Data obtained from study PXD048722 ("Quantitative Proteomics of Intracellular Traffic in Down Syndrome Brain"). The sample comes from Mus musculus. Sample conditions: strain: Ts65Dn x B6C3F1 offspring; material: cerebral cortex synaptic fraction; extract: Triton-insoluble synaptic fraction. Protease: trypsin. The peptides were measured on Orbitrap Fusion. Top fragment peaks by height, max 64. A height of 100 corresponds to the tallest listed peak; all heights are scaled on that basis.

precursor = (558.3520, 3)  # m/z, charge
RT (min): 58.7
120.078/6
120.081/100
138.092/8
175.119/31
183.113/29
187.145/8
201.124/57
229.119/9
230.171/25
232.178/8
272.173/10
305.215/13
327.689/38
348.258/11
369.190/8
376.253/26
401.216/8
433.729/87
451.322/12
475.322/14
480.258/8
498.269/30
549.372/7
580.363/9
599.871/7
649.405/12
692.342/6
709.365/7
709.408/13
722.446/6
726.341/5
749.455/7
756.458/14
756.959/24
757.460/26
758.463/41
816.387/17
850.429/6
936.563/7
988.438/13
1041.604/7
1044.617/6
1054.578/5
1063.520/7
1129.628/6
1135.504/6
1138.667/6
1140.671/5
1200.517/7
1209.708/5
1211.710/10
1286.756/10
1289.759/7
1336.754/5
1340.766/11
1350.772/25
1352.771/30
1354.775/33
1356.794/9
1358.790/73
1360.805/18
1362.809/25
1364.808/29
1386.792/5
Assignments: 451.322 -> y1 +K[+304.2071] | 580.363 -> y2 +E | 709.408 -> y3 +E | 599.871 -> y5^2 +GK[+304.2071] | 649.405 -> y6^2 +V | 376.253 -> b1 +[+304.2071]-A | 475.322 -> b2 +V | 348.258 -> a1 | 305.215 -> cleaved tag
Best candidate: [+304.2071]-AVGK[+304.2071]EEK[+304.2071], 90%
PTMs: a TMTpro tag on the N-terminus, a TMTpro tag on K4 and a TMTpro tag on K7
Calculated monoisotopic mass: 1672.0341 Da
Share of listed intensity explained: 10%
Bond coverage: 5 of 6
Organism: Mus musculus